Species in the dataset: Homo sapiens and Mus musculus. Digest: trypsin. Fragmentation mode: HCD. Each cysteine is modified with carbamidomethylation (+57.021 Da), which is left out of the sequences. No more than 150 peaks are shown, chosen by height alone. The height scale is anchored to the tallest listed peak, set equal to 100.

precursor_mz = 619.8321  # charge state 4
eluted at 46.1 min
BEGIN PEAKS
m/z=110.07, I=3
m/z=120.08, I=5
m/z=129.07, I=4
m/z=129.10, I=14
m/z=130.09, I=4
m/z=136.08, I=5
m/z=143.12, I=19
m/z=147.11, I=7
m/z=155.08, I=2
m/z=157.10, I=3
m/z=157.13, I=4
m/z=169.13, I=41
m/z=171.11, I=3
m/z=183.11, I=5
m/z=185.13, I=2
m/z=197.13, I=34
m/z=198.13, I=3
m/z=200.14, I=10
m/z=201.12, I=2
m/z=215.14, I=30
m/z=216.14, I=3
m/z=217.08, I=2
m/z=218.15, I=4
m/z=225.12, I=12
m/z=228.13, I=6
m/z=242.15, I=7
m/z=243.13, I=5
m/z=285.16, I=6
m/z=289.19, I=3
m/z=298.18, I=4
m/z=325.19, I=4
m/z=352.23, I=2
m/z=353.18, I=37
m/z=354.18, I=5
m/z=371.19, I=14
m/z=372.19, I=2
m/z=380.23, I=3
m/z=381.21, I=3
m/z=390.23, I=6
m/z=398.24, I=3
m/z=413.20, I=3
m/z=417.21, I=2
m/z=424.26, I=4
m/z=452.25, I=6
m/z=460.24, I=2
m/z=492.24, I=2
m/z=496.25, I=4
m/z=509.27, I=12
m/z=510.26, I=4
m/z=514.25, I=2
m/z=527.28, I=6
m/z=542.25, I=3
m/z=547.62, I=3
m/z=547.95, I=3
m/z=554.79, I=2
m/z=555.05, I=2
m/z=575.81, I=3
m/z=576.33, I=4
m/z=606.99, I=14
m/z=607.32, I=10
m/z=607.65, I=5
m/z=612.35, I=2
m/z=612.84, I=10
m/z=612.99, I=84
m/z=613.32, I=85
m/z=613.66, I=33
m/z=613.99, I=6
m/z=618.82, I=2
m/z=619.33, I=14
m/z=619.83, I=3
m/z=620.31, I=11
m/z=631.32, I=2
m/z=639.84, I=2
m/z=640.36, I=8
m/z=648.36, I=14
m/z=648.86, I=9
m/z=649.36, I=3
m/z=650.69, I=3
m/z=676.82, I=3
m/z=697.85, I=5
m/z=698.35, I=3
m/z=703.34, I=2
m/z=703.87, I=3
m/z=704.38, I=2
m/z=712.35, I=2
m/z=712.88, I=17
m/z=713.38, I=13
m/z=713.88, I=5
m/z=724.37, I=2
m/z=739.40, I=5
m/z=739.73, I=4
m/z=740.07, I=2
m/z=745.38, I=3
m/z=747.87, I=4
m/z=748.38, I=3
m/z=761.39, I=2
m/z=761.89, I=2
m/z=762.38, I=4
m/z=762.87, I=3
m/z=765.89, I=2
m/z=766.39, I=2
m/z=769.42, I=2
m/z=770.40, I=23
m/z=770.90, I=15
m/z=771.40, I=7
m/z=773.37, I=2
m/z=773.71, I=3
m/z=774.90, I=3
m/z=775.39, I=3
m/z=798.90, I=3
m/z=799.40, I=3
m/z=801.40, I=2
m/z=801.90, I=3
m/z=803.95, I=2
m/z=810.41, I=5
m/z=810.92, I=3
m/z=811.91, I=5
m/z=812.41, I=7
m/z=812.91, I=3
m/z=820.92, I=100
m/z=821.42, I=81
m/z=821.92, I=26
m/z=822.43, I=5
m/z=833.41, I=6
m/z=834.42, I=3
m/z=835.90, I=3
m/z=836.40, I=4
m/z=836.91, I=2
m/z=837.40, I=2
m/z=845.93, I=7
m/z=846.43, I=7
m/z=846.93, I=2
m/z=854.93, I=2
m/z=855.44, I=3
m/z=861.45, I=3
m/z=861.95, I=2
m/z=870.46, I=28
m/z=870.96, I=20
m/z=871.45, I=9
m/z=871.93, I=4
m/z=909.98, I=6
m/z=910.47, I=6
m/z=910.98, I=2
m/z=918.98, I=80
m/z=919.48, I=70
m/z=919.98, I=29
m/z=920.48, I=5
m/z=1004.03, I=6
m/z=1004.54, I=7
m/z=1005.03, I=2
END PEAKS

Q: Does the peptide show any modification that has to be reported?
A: None.

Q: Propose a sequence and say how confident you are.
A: ELQVGIPVTDEAGQRLGHSVTAAK (prob. 99%)

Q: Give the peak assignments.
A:
147.11: y1
218.15: y2
289.19: y3
390.23: y4
576.33: y6
612.84: y12^2+
648.36: y13^2+
712.88: y14^2+
770.40: y15^2+
820.92: y16^2+
547.62: y16^3+
870.46: y17^2+
918.98: y18^2+
612.99: y18^3+
650.69: y19^3+
1004.03: y20^2+
243.13: b2
371.19: b3
527.28: b5
640.36: b6
129.10: y1-H2O
130.09: y1-NH3
200.14: y2-H2O
201.12: y2-NH3
575.81: y11-NH3^2+
703.87: y14-H2O^2+
761.39: y15-H2O^2+
811.91: y16-H2O^2+
812.41: y16-NH3^2+
861.45: y17-H2O^2+
909.98: y18-H2O^2+
225.12: b2-H2O
353.18: b3-H2O
452.25: b4-H2O
509.27: b5-H2O
215.14: a2
619.83: prec^4+
129.07: int. AG
143.12: int. GI-CO
157.10: int. VG
169.13: int. PV-CO
171.11: int. GI
197.13: int. PV
217.08: int. TD
228.13: int. QV
242.15: int. LQ
285.16: int. QVG
298.18: int. PVT
398.24: int. LQVG
542.25: int. PVTDE
110.07: imm H
198.13: int. PV iso1
216.14: a2 iso1
354.18: b3-H2O iso1
372.19: b3 iso1
613.32: y18^3+ iso1
613.66: y18^3+ iso2
613.99: y18^3+ iso3
648.86: y13^2+ iso1
649.36: y13^2+ iso2
713.38: y14^2+ iso1
761.89: y15-H2O^2+ iso1
770.90: y15^2+ iso1
771.40: y15^2+ iso2
812.91: y16-NH3^2+ iso1
821.42: y16^2+ iso1
821.92: y16^2+ iso2
822.43: y16^2+ iso3
861.95: y17-H2O^2+ iso1
870.96: y17^2+ iso1
919.48: y18^2+ iso1
919.98: y18^2+ iso2
920.48: y18^2+ iso3
1004.54: y20^2+ iso1
1005.03: y20^2+ iso2